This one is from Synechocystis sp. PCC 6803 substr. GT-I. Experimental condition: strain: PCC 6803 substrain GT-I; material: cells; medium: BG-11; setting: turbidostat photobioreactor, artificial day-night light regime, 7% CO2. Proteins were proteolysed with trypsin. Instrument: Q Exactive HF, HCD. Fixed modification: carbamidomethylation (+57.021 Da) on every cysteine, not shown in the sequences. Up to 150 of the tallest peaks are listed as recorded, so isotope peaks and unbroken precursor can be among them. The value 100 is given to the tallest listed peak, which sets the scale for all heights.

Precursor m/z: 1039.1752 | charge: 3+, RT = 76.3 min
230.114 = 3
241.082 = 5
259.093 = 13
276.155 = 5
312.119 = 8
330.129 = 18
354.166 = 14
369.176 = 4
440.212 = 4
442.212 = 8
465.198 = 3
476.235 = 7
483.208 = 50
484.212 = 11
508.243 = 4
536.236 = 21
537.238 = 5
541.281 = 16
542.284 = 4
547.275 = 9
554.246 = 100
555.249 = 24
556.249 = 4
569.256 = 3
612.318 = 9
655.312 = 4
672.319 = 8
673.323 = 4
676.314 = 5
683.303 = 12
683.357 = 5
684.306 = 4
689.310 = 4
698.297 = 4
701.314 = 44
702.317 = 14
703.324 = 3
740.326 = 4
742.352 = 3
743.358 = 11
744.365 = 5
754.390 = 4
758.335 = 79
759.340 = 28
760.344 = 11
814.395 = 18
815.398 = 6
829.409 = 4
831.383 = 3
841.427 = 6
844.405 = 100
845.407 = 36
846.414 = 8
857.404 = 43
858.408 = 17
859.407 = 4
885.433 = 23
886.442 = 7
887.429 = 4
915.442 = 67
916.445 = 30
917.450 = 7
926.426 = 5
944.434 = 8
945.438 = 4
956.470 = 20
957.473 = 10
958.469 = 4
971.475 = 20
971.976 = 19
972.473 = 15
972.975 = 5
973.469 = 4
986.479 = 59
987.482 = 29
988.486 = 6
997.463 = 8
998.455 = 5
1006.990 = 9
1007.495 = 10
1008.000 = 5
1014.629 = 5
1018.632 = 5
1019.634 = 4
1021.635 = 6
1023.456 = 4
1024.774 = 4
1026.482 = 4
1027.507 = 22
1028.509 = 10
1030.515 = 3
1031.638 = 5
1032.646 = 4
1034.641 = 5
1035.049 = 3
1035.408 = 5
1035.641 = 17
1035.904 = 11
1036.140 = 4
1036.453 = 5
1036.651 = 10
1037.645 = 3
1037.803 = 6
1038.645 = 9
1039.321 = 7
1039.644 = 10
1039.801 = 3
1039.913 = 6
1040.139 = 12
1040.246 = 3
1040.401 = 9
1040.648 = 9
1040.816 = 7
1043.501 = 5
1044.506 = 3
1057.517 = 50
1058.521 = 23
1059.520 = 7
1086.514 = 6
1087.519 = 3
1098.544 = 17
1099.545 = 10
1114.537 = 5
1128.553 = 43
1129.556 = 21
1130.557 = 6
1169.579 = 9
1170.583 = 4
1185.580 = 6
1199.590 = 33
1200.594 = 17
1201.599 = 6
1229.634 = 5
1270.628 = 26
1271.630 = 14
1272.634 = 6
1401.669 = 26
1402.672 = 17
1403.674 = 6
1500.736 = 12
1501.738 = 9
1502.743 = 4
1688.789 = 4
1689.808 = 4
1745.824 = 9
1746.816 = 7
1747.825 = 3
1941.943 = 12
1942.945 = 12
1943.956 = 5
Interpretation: QIEEAFGVSAAAPVGGMVMAAAAAAPAEAAEEK
Reliability: confident
Mods: none
Matched intensity: 72%
Bonds covered: 17 of 32
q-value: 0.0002
Protein match: Large ribosomal subunit protein bL12 (rplL, P23349)
Location: 26-58
Observed mass: 3114.504 Da
Order taken from the database: Q1-A11, P13-V14, G16-M17, P26-A27, A30-E31, E32-K33
Labelled peaks: {"230.114": "int. SAA", "241.082": "int. EE-H2O", "259.093": "int. EE", "276.155": "y2+", "312.119": "int. EEA-H2O", "330.129": "int. EEA", "354.166": "b3-NH3+", "369.176": "int. APAE", "440.212": "int. PAEAA", "442.212": "int. PVGGM", "476.235": "y4+", "483.208": "b4-NH3+", "484.212": "b4-NH3+ isotope", "541.281": "int. PVGGMV", "542.284": "int. PVGGMV isotope", "547.275": "y5+", "554.246": "b5-NH3+", "555.249": "b5-NH3+ isotope", "556.249": "b5-NH3+ 2nd isotope", "569.256": "int. PAEAAE", "676.314": "y6+", "701.314": "b6-NH3+", "702.317": "b6-NH3+ isotope", "703.324": "b6-NH3+ 2nd isotope", "742.352": "y16-NH3++", "758.335": "b7-NH3+", "759.340": "b7-NH3+ isotope", "760.344": "b7-NH3+ 2nd isotope", "844.405": "y8+", "845.407": "y8+ isotope", "846.414": "y8+ 2nd isotope", "857.404": "b8-NH3+", "858.408": "b8-NH3+ isotope", "859.407": "b8-NH3+ 2nd isotope", "915.442": "y9+", "916.445": "y9+ isotope", "917.450": "y9+ 2nd isotope", "944.434": "b9-NH3+", "945.438": "b9-NH3+ isotope", "971.475": "y21++", "971.976": "y21++ isotope", "972.473": "y21++ 2nd isotope", "972.975": "y21++ 3rd isotope", "986.479": "y10+", "987.482": "y10+ isotope", "988.486": "y10+ 2nd isotope", "1006.990": "y22++", "1007.495": "y22++ isotope", "1008.000": "y22++ 2nd isotope", "1057.517": "y11+", "1058.521": "y11+ isotope", "1059.520": "y11+ 2nd isotope", "1086.514": "b11-NH3+", "1087.519": "b11-NH3+ isotope", "1128.553": "y12+", "1129.556": "y12+ isotope", "1130.557": "y12+ 2nd isotope", "1199.590": "y13+", "1200.594": "y13+ isotope", "1201.599": "y13+ 2nd isotope", "1270.628": "y14+", "1271.630": "y14+ isotope", "1272.634": "y14+ 2nd isotope", "1401.669": "y15+", "1402.672": "y15+ isotope", "1403.674": "y15+ 2nd isotope", "1500.736": "y16+", "1501.738": "y16+ isotope", "1502.743": "y16+ 2nd isotope", "1688.789": "y18+", "1745.824": "y19+", "1746.816": "y19+ isotope", "1747.825": "y19+ 2nd isotope", "1941.943": "y21+", "1942.945": "y21+ isotope", "1943.956": "y21+ 2nd isotope"}